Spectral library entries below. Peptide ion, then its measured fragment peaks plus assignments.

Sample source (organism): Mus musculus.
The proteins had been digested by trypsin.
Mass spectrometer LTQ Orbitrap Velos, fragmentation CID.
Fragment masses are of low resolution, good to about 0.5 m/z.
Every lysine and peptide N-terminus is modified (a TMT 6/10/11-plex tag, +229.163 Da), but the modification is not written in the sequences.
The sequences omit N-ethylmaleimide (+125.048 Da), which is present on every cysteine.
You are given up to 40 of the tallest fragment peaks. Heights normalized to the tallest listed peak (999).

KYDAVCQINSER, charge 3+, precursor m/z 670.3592
433.44: 317 <b3^2>
468.62: 44
489.53: 21
504.34: 24
518.49: 45 <b5^2>
523.10: 50
536.97: 114 <y8^2>
544.48: 58
558.47: 117
559.39: 38
601.93: 61
638.61: 68
642.03: 42
649.32: 45
650.48: 73
656.30: 999
657.30: 44
658.63: 28
659.48: 23
664.52: 57
665.22: 57
684.37: 58
685.43: 27
696.72: 80
712.48: 26
753.12: 57 <b8^2>
769.69: 31
810.31: 48
854.07: 27
894.55: 118
895.54: 106
896.67: 40
918.29: 101 <b11^2>
919.32: 29
926.65: 135
927.74: 107
928.51: 67
974.42: 26 <y7>
1144.50: 76 <y9>
1145.49: 78
Assignment confidence: 99%

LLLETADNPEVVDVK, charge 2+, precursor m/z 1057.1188
376.32: 286 <y1>
456.31: 174 <b2>
475.35: 611 <y2>
503.34: 244
504.26: 131
590.51: 185 <y3>
689.40: 185 <y4>
698.47: 320 <b4>
799.57: 218 <b5>
870.59: 159 <b6>
985.55: 999 <b7>
986.58: 295 <b7 13C>
1014.48: 691 <y7>
1015.56: 233 <y7 13C>
1024.99: 162
1034.36: 145
1035.25: 163
1037.62: 172
1039.10: 151
1047.82: 198
1048.67: 375
1066.50: 150
1099.60: 647 <b8>
1100.60: 263 <b8 13C>
1128.49: 864 <y8>
1129.64: 286 <y8 13C>
1243.63: 353 <y9>
1314.62: 248 <y10>
1325.78: 197 <b10>
1415.71: 305 <y11>
1424.65: 269 <b11>
1496.78: 135
1523.80: 218 <b12>
1524.84: 136 <b12 13C>
1544.75: 181 <y12>
1610.78: 284
1638.86: 535 <b13>
1639.92: 167 <b13 13C>
1737.89: 254 <b14>
1957.68: 203
Assignment confidence: 99%

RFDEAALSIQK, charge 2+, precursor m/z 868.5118
376.32: 58 <y1>
504.28: 70 <y2>
617.39: 50 <y3>
648.39: 321 <b3>
649.32: 78 <b3 13C>
655.37: 86
704.40: 88 <y4>
738.37: 253
755.56: 54
756.39: 582
777.38: 67 <b4>
781.44: 62
789.65: 64
790.70: 65
791.48: 69
817.56: 57 <y5>
825.46: 137
836.51: 78
837.43: 42
838.57: 106
841.53: 144
845.62: 88
846.81: 53
847.58: 72
850.53: 162
851.45: 999
859.75: 304 <precursor-H2O^2>
860.65: 79
959.64: 145 <y7>
1032.51: 47 <b7>
1070.65: 41 <y8-H2O>
1088.60: 306 <y8>
1089.55: 70 <y8 13C>
1232.60: 58 <b9>
1263.68: 50
1360.59: 87 <b10>
1578.84: 99
1579.80: 84
1580.83: 112
1581.80: 80
Assignment confidence: 99%

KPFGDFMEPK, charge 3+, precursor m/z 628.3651
230.18: 83
376.25: 100 <y1>
411.42: 64
446.81: 100
447.58: 57
473.33: 408 <y2>
474.26: 132 <y2 13C>
502.49: 999 <b5^2>
512.51: 84
569.38: 68
576.03: 279 <b6^2>
584.33: 71 <y3-H2O>
585.35: 72 <y3-NH3>
587.44: 95 <b1>
592.18: 68
593.30: 80
599.51: 92
600.63: 126 <y8^2>
602.34: 71 <y3>
604.90: 58
612.67: 58
613.83: 56
614.62: 115
616.33: 55
617.53: 233
619.60: 82
620.38: 55
622.73: 132 <precursor-H2O^3>
641.53: 158 <b7^2>
646.90: 65
684.35: 78 <b2>
706.10: 552 <b8^2>
706.96: 120
747.36: 63
818.97: 108
863.32: 105
864.09: 284
865.13: 257
880.45: 197 <y5>
881.44: 154
Assignment confidence: 99%